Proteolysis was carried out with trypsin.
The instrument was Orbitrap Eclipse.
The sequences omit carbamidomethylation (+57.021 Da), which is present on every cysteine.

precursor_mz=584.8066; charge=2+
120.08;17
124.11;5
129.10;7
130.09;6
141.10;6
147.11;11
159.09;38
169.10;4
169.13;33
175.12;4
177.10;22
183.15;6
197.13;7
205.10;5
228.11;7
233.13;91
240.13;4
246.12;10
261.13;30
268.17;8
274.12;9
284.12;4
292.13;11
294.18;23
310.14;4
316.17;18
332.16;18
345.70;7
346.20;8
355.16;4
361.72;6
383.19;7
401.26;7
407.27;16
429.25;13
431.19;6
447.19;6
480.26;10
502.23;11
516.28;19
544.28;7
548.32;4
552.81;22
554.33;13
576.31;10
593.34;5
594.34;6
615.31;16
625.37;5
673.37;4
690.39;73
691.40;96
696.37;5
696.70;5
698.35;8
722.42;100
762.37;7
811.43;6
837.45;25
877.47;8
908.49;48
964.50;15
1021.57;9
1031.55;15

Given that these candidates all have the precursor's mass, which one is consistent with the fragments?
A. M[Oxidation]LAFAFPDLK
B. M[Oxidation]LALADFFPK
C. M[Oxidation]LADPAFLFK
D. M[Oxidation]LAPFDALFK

Option C. Matched b and y ions per candidate: 8 for A, 7 for B, 13 for C and 9 for D.

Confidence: 99%
Peak annotations: 147.11 y1 +K, 294.18 y2 +F, 407.27 y3 +L, 554.33 y4 +F, 625.37 y5 +A, 722.42 y6 +P, 361.72 y6++, 837.45 y7 +D, 908.49 y8 +A, 1021.57 y9 +L, 261.13 b2 +M[Oxidation]L, 332.16 b3 +A, 447.19 b4 +D, 129.10 y1-H2O, 130.09 y1-NH3, 197.13 b2-CH4SO, 268.17 b3-CH4SO, 383.19 b4-CH4SO, 698.35 b7-CH4SO, 811.43 b8-CH4SO, 233.13 a2, 552.81 parent-CH4SO++, 141.10 int(PA-CO), 169.10 int(PA), 284.12 int(ADP), 316.17 int(PAF), 355.16 int(ADPA), 429.25 int(PAFL), 431.19 int(DPAF), 120.08 immonium F
Probable second peptide in the scan: GFSWPIAAYR (2+), giving 175.12 y1, 205.10 b2, 292.13 b3, 480.26 y4, 593.34 y5, 690.39 y6